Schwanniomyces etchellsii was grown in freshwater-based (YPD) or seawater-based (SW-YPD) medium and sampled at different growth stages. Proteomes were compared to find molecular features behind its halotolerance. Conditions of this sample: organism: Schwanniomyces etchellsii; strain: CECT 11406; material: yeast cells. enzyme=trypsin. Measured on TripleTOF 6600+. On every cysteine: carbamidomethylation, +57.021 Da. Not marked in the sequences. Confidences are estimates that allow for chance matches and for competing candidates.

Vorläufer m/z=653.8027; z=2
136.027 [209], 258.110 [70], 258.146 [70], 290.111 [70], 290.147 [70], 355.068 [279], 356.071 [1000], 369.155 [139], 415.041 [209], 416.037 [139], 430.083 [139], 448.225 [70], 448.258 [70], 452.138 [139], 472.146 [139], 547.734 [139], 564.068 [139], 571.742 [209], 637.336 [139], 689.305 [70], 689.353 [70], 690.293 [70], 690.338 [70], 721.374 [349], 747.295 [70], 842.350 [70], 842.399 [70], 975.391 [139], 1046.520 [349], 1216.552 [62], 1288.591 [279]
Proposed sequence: EMNDKEIDGQK, 90%
Molecular formula: C52H87N15O22S; Precursor mass error: +2.9 ppm; Intensity explained: 20%; Backbone bonds with an ion: 4 of 10; Residues whose order the peaks leave open: E1-M2, N3-K5, I7-D8, G9-K11
What each peak is:
m/z 258.15: y2-NH3
m/z 472.15: b4-H2O
m/z 571.74: b10-H2O(2+)
m/z 689.35: y6
m/z 747.30: b6
m/z 975.39: b8
m/z 1046.52: y9